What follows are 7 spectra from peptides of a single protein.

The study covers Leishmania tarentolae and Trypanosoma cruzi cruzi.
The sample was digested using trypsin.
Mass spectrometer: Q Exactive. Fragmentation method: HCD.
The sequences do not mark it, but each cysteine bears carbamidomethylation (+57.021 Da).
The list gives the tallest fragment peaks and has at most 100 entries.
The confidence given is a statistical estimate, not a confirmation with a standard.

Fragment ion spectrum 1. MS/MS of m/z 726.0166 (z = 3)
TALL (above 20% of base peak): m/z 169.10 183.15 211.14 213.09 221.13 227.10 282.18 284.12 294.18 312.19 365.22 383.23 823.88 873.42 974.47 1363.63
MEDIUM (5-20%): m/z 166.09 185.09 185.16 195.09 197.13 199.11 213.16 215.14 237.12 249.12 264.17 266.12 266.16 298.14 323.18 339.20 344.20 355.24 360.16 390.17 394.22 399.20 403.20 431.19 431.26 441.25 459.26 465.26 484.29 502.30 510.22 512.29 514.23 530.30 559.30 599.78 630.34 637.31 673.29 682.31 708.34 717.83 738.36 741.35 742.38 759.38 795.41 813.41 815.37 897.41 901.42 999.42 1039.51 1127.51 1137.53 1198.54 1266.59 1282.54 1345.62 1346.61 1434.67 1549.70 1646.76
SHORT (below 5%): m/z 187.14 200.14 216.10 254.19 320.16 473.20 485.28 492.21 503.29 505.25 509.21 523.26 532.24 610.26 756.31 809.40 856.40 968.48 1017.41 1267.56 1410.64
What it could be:
1. APITFPDAPEYTNEAGHKAF, confident, 99%
Explained peaks: y1+ at 166.09, y2+ at 237.12, y3+ at 365.22, y5+ at 559.30, y6+ at 630.34, y7+ at 759.38, y8+ at 873.42, y9+ at 974.47, y10+ at 1137.53, y12+ at 1363.63, y12++ at 682.31, y13+ at 1434.67, y13++ at 717.83, y14+ at 1549.70, y15+ at 1646.76, y15++ at 823.88, y16++ at 897.41, b2+ at 169.10, b3+ at 282.18, b4+ at 383.23, b5+ at 530.30, b7+ at 742.38, b8+ at 813.41, b10+ at 1039.51, y8-NH3+ at 856.40, y12-H2O+ at 1345.62, b3-H2O+ at 264.17, b5-H2O+ at 512.29, b8-H2O+ at 795.41, a3+ at 254.19, a4+ at 355.24, int(PI-CO) at 183.15, int(PD-CO) at 185.09, int(IT-CO) at 187.14, int(GH) at 195.09, int(IT-H2O) at 197.13, int(PE-CO) at 199.11, int(KA) at 200.14, int(PI) at 211.14, int(PD) at 213.09, int(IT) at 215.14, int(TN) at 216.10, int(TF-CO) at 221.13, int(PE) at 227.10, int(TF) at 249.12, int(AGH) at 266.12, int(HK) at 266.16, int(PDA) at 284.12, int(PIT-H2O) at 294.18, int(APE) at 298.14, int(PIT) at 312.19, int(GHK) at 323.18, int(FPD) at 360.16, int(PEY) at 390.17, int(AGHK) at 394.22, int(FPDA) at 431.19, int(PITF) at 459.26, int(PDAPE) at 510.22, y12-H2O+ iso1 at 1346.61

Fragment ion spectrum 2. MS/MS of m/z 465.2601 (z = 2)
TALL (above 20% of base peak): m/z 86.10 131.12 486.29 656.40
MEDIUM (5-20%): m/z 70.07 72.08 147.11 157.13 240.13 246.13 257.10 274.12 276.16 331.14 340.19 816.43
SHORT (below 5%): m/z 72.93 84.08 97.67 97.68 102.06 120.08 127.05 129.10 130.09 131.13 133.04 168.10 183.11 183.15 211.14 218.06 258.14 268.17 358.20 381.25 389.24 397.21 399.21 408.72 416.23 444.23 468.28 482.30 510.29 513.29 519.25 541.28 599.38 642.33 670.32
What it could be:
1. LCGLPLEK, confident, 99%
Explained peaks: y1+ at 147.11, y2+ at 276.16, y3+ at 389.24, y4+ at 486.29, y5+ at 599.38, y6+ at 656.40, y7+ at 816.43, y7++ at 408.72, b2+ at 274.12, b3+ at 331.14, b4+ at 444.23, b5+ at 541.28, y1-H2O+ at 129.10, y1-NH3+ at 130.09, y2-H2O+ at 258.14, y4-H2O+ at 468.28, a2+ at 246.13, a4+ at 416.23, a5+ at 513.29, int(LP-CO) at 183.15, int(LP) at 211.14, int(CG) at 218.06, int(GLP) at 268.17, int(PLE) at 340.19, int(GLPL) at 381.25, imm. P at 70.07, imm. K-NH3 at 84.08, imm. L/I at 86.10, imm. E at 102.06, imm. C(cam) at 133.04

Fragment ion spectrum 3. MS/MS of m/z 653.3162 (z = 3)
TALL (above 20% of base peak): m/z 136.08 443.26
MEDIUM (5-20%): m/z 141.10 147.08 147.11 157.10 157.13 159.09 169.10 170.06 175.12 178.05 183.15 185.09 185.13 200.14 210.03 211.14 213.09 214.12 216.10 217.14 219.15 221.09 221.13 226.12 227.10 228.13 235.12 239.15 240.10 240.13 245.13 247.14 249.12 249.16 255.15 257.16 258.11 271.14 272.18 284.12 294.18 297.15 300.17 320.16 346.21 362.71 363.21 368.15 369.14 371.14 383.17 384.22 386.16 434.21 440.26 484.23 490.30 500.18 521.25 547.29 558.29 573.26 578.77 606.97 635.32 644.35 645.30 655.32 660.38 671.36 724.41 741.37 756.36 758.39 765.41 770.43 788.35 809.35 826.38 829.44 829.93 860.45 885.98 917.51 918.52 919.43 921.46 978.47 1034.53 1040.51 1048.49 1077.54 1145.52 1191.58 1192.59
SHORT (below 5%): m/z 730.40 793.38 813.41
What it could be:
1. APITFPDAPEYTNEAGHK, confident, 99%
Explained peaks: y1+ at 147.11, y5++ at 271.14, y6+ at 655.32, y7+ at 756.36, y8+ at 919.43, y10+ at 1145.52, y10++ at 573.26, y14++ at 788.35, b2+ at 169.10, b8+ at 813.41, a2+ at 141.10, int(EAG-H2O) at 240.10, int(EAG) at 258.11, int(PDA) at 284.12, imm. Y at 136.08
Probably co-isolated: QQRPDSNITFVIDPQAK, charge 3, m/z 653.01; its peaks: y3+ at 346.21, y4+ at 443.26, y5+ at 558.29, b7+ at 826.38, y8+ at 917.51, b9+ at 1040.51

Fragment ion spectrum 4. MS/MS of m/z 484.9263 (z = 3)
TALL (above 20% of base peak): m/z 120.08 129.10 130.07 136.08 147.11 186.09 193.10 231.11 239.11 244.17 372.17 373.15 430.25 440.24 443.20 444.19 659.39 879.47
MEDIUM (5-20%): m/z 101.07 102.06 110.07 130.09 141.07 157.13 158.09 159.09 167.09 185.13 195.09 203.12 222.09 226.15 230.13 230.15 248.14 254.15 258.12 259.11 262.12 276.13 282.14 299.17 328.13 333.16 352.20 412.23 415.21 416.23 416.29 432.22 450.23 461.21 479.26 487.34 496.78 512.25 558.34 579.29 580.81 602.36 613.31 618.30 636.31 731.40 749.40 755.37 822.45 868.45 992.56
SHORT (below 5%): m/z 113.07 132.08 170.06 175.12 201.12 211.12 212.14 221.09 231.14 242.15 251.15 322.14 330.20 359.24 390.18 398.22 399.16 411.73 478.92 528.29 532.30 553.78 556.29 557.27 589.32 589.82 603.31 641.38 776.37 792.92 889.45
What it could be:
1. QFNALGYTKWPK, confident, 99%
Explained peaks: y1+ at 147.11, y2+ at 244.17, y3+ at 430.25, y4+ at 558.34, y5+ at 659.39, y5++ at 330.20, y6+ at 822.45, y6++ at 411.73, y7+ at 879.47, y7++ at 440.24, y8+ at 992.56, y8++ at 496.78, y9++ at 532.30, y10++ at 589.32, b2+ at 276.13, b3+ at 390.18, b4+ at 461.21, y1-H2O+ at 129.10, y1-NH3+ at 130.09, y2-H2O+ at 226.15, y3-H2O+ at 412.23, y5-H2O+ at 641.38, y10-NH3++ at 580.81, b2-H2O+ at 258.12, b2-NH3+ at 259.11, b3-H2O+ at 372.17, b3-NH3+ at 373.15, b4-H2O+ at 443.20, b4-NH3+ at 444.19, b5-H2O+ at 556.29, b5-NH3+ at 557.27, b6-H2O+ at 613.31, b7-H2O+ at 776.37, a1+ at 101.07, a2+ at 248.14, precursor-H2O+++ at 478.92, int(AL-CO) at 157.13, int(NA-CO) at 158.09, int(AL) at 185.13, int(NA) at 186.09, int(GY-CO) at 193.10, int(TK-H2O) at 212.14, int(GY) at 221.09, int(TK) at 230.15, int(ALG) at 242.15, int(FN) at 262.12, int(NAL) at 299.17, int(GYT) at 322.14, int(FNA) at 333.16, int(GYTK) at 450.23, int(YTKW) at 579.29, imm. F at 120.08, imm. Y at 136.08, imm. W at 159.09, precursor-H2O+++ iso1 at 479.26, y10++ iso1 at 589.82

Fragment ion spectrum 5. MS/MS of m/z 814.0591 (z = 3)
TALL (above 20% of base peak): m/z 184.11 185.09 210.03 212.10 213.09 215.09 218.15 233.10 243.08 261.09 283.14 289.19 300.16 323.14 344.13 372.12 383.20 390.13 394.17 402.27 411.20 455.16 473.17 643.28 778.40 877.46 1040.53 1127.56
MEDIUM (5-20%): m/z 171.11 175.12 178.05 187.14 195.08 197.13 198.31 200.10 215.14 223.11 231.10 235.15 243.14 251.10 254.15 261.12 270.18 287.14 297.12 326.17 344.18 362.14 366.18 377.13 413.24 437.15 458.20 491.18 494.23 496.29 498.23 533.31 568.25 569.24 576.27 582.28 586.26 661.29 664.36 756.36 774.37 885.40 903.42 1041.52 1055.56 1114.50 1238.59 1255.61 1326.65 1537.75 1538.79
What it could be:
1. EMETLGLEPNAQSYVNMMLAAK, confident, 99%
Explained peaks: y2+ at 218.15, y3+ at 289.19, y4+ at 402.27, y5+ at 533.31, y6+ at 664.36, y7+ at 778.40, y8+ at 877.46, y9+ at 1040.53, y10+ at 1127.56, y11+ at 1255.61, y12+ at 1326.65, y14+ at 1537.75, b2+ at 261.09, b3+ at 390.13, b4+ at 491.18, b6+ at 661.29, b7+ at 774.37, b8+ at 903.42, b10+ at 1114.50, y11-NH3+ at 1238.59, b2-H2O+ at 243.08, b3-H2O+ at 372.12, b4-H2O+ at 473.17, b5-H2O+ at 586.26, b6-H2O+ at 643.28, b7-H2O+ at 756.36, b8-H2O+ at 885.40, a2+ at 233.10, a3+ at 362.14, int(LG) at 171.11, int(PN-CO) at 184.11, int(TL-CO) at 187.14, int(TL-H2O) at 197.13, int(AQ) at 200.10, int(PN) at 212.10, int(ET-H2O) at 213.09, int(TL) at 215.14, int(SY-CO) at 223.11, int(ET) at 231.10, int(LE) at 243.14, int(SY) at 251.10, int(PNA) at 283.14, int(ETL-H2O) at 326.17, int(ETL) at 344.18, int(NMM) at 377.13, int(PNAQ) at 411.20, int(LGLE) at 413.24, int(PNAQS) at 498.23

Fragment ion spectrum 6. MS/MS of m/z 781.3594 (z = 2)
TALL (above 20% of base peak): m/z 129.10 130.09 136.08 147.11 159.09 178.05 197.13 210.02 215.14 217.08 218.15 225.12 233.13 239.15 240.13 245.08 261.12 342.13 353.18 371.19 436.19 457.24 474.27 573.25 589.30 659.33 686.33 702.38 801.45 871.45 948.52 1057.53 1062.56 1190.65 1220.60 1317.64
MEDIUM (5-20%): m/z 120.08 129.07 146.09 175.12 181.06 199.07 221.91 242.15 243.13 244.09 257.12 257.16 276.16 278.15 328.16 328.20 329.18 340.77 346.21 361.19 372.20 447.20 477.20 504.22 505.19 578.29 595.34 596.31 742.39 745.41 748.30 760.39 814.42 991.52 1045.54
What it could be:
1. DEPYWGKLHCEK, confident, 99%
Explained peaks: y1+ at 147.11, y2+ at 276.16, y3+ at 436.19, y4+ at 573.25, y5+ at 686.33, y6+ at 814.42, y7+ at 871.45, y8+ at 1057.53, y9+ at 1220.60, y10+ at 1317.64, y10++ at 659.33, b2+ at 245.08, b3+ at 342.13, b4+ at 505.19, b6+ at 748.30, y1-H2O+ at 129.10, y1-NH3+ at 130.09, a2+ at 217.08, int(WGK) at 372.20, int(PYW) at 447.20, int(PYWG) at 504.22, imm. Y at 136.08, imm. W at 159.09

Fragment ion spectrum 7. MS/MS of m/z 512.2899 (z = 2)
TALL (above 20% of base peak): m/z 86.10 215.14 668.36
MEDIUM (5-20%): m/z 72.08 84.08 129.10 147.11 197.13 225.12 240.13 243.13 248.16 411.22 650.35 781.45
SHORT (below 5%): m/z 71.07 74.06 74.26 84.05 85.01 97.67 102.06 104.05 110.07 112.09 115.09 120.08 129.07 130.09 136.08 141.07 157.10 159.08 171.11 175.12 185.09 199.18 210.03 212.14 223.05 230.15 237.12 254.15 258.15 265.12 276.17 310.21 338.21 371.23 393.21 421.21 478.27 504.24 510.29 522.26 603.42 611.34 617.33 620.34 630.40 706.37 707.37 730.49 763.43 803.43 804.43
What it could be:
1. ELIGTVYTK, confident, 99%
Explained peaks: y1+ at 147.11, y2+ at 248.16, y3+ at 411.22, y4+ at 510.29, y5+ at 611.34, y6+ at 668.36, y7+ at 781.45, b2+ at 243.13, y1-H2O+ at 129.10, y1-NH3+ at 130.09, y2-H2O+ at 230.15, y3-H2O+ at 393.21, y6-H2O+ at 650.35, y7-H2O+ at 763.43, b2-H2O+ at 225.12, b3-H2O+ at 338.21, a1+ at 102.06, a2+ at 215.14, int(GT-H2O) at 141.07, int(GT) at 159.08, int(IG) at 171.11, int(YT-CO) at 237.12, int(GTV-H2O) at 240.13, int(GTV) at 258.15, int(YT) at 265.12, int(IGTV) at 371.23, int(GTVY) at 421.21, imm. V at 72.08, imm. T at 74.06, imm. E-H2O at 84.05, imm. K-NH3 at 84.08, imm. L/I at 86.10, imm. Y at 136.08

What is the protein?
Mitochondrial RNA binding complex 1 subunit (LtaPh_2119400, A0A640KLW5, Leishmania tarentolae).

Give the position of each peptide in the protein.
QFNALGYTKWPK (60-71), DEPYWGKLHCEK (98-109), EMETLGLEPNAQSYVNMMLAAK (169-190), LCGLPLEK (191-198), ELIGTVYTK (289-297), APITFPDAPEYTNEAGHK (321-338), APITFPDAPEYTNEAGHKAF (321-340).

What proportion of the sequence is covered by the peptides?
That is 83 of 340 residues, so 24%.